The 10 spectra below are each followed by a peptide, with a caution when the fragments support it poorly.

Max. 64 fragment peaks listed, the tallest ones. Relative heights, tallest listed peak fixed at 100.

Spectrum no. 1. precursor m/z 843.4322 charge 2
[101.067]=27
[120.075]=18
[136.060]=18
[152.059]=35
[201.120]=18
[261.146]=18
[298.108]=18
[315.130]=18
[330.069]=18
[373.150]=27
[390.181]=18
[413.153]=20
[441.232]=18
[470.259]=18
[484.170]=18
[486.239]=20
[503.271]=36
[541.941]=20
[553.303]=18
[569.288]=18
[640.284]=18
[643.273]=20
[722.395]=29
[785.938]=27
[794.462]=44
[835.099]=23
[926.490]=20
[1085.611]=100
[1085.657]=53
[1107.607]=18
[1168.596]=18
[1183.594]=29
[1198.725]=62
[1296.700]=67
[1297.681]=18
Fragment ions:
mz,ion
1183.59,y11
1296.70,y12 +I
390.18,b3 +FNQ
503.27,b4 +I
1085.61,y11-H3PO4
1198.73,y12-H3PO4
373.15,b3-NH3
486.24,b4-NH3
ID: FNQIGSLT[+79.9663]ETLAAIK - very weak, 20%; alternatively FNQIGSLTET[+79.9663]LAAIK - very weak, 20%; alternatively FNQIGS[+79.9663]LTETLAAIK - very weak, 15%
The site of the modification is ambiguous.

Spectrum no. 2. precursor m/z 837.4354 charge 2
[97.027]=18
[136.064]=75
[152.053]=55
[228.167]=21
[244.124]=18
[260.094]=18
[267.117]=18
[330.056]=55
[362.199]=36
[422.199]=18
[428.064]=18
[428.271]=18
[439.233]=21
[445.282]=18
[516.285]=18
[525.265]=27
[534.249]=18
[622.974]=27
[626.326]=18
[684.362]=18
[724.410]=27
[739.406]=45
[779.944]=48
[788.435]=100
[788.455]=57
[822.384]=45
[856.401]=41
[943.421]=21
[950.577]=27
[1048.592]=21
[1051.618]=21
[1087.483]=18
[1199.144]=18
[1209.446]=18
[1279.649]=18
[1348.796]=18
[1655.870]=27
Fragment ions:
mz,ion
362.20,y3 +TNK
525.27,y4 +Y
626.33,y5 +T
739.41,y6 +L
228.17,b2 +KV
822.38,b7
724.41,b7-H3PO4
950.58,b9-H3PO4
1051.62,b10-H3PO4
788.44,prec-H3PO4++
ID: KVS[+79.9663]QALDILTYTNK - strong, 90%

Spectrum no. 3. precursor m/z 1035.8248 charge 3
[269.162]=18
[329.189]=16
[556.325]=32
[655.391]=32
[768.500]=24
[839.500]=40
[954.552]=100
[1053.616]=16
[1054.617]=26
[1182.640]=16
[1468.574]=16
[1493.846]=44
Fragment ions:
mz,ion
329.19,y3 +PGR
556.33,y5 +LN
655.39,y6 +V
839.50,y8 +AL
954.55,y9 +D
1053.62,y10 +V
1182.64,y11 +E
1493.85,y14 +PTL
1468.57,b12
ID: SHWSEQQQNNDNGSPTLEVDALVLNPGR - strong, 90%

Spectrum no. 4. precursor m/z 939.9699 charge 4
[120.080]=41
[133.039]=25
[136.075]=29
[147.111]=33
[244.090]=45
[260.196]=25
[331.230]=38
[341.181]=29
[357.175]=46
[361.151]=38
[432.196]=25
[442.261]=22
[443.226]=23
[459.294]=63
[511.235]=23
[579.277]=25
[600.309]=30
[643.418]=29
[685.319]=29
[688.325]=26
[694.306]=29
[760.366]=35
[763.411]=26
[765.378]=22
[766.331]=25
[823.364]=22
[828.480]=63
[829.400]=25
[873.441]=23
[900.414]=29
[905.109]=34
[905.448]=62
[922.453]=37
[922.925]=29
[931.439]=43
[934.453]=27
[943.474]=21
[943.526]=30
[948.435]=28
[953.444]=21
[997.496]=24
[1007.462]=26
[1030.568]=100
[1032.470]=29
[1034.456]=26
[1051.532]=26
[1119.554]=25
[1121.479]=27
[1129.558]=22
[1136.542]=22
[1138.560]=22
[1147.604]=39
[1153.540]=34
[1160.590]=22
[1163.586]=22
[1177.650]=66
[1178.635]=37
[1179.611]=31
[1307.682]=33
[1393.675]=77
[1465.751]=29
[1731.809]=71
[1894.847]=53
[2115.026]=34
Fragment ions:
mz,ion
147.11,y1 +K
260.20,y2 +L
331.23,y3 +A
459.29,y4 +Q
643.42,y6 +AL
828.48,y8 +GQ
943.53,y9 +D
1030.57,y10 +S
1393.68,y13 +SEF
922.45,y26+++
361.15,b3 +SLC[+57.0215]
432.20,b4 +A
1731.81,b17
1894.85,b18 +Y
442.26,y4-NH3
1160.59,y11-NH3
873.44,y17-H2O++
357.18,int(GLDA)
120.08,imm(F)
136.08,imm(Y)
ID: SLC[+57.0215]AFGGLDAVTHAMEAYVSVLASEFSDGQALQALK - strong, 90%

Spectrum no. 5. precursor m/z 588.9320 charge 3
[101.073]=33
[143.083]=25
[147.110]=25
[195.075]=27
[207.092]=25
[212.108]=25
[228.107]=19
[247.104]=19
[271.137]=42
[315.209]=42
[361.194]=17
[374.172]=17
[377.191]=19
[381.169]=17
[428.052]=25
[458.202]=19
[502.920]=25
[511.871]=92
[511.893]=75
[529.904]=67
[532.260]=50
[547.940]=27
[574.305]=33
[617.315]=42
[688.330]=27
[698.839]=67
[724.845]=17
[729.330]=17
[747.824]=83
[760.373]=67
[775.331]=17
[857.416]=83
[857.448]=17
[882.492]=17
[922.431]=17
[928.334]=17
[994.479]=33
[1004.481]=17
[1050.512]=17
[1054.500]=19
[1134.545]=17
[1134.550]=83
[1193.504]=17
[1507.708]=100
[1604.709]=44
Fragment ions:
mz,ion
315.21,y3 +PAK
574.31,y5 +VC[+57.0215]
760.37,y7 +GE
857.42,y8 +P
994.48,y9 +H
747.82,y13++
143.08,b2 +AA
271.14,b3 +Q
458.20,y4-NH3
532.26,y10-H3PO4++
1134.55,y11-H3PO4
617.32,y12-H3PO4++
698.84,y13-H3PO4++
1604.71,y14-H2O
101.07,imm(Q)
ID: AAQYVAS[+79.9663]HPGEVC[+57.0215]PAK - very strong, 99%

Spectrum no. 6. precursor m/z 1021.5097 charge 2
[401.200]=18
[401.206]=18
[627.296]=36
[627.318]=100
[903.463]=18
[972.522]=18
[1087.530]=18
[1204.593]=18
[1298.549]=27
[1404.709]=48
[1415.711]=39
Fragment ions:
mz,ion
627.32,y5
903.46,y7 +YI
1298.55,y10 +LDS[+79.9663]
972.52,b9
1415.71,b12 +S[+79.9663]YI
1087.53,y9-H3PO4
1404.71,y12-H3PO4
ID: ILELAGFLDS[+79.9663]YIPEPER - strong, 90%

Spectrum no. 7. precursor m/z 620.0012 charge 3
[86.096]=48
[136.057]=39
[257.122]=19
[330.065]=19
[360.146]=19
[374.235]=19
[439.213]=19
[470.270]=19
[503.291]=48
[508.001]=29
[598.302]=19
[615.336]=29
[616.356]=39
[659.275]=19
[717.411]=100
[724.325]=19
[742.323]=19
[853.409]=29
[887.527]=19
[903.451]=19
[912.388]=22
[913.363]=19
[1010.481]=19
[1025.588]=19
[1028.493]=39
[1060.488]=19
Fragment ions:
mz,ion
374.24,y3 +QVK
503.29,y4 +E
616.36,y5 +I
717.41,y6 +T
887.53,y8 +GL
1028.49,b9
853.41,b7-NH3
1010.48,b9-H2O
257.12,int(QQ)
86.10,imm(L/I)
ID: LQQIEEETGLTIEQVK - strong, 90%

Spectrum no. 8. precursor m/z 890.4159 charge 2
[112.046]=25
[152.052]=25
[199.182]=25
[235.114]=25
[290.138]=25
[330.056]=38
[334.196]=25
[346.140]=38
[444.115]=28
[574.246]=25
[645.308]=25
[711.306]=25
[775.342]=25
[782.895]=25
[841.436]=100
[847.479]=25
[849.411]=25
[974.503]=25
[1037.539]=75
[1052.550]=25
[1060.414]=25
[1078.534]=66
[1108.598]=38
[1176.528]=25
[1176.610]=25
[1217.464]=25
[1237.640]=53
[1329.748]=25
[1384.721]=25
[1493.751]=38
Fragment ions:
mz,ion
1037.54,y9
1108.60,y10 +A
1237.64,y11 +E
1384.72,y12 +F
574.25,b5-H3PO4
841.44,prec-H3PO4++
444.12,int(S[+79.9663]FE)
ID: DIS[+79.9663]FEAPNAPHVFQK - strong, 90%

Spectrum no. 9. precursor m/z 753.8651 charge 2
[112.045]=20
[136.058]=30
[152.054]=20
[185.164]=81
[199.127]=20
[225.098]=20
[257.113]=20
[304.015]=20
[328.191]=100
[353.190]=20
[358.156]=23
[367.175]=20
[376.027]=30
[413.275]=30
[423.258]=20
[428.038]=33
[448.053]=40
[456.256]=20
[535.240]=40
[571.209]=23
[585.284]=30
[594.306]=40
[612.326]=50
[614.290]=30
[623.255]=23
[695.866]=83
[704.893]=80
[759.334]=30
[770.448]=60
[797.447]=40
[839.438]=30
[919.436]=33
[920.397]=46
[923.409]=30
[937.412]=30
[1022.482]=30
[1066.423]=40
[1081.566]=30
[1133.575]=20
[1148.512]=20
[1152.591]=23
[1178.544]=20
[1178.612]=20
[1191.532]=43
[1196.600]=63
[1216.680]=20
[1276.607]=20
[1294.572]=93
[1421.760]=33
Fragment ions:
mz,ion
456.26,y4
623.26,y5 +S[+79.9663]
937.41,y8 +QVS
1294.57,y11 +DIE
328.19,b3 +LVD
797.45,b7
839.44,y8-H3PO4
920.40,y8-NH3
1081.57,y10-H3PO4
1196.60,y11-H3PO4
423.26,b4-H2O
185.16,a2
ID: LVDIEQVSS[+79.9663]THAK - moderate, 80%; alternatively LVDIEQVS[+79.9663]STHAK - very weak, 15%
The site of the modification is ambiguous.

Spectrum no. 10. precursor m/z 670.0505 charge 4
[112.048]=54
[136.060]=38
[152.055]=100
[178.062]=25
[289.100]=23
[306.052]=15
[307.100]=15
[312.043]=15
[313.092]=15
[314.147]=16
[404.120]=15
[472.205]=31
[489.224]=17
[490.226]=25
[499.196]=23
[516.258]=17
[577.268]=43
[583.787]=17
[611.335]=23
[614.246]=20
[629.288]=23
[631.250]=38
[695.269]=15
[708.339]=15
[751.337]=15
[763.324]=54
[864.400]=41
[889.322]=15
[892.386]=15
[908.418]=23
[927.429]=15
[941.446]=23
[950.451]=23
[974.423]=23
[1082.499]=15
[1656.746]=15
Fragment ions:
mz,ion
490.23,y4
577.27,y5 +S
763.32,y6 +W
864.40,y7 +T
950.45,y16++
289.10,b2 +C[+57.0215]Q
404.12,b3 +D
631.25,b5 +IN
974.42,y8-H2O
1656.75,y14-NH3
941.45,y16-H2O++
499.20,b4-H2O
ID: C[+57.0215]QDINFPERNPQGEQTWSNNDK - strong, 90%

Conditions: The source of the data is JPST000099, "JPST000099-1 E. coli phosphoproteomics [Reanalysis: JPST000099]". Species sampled: Escherichia coli. For digestion, trypsin was used. Instrument of acquisition: TripleTOF 5600.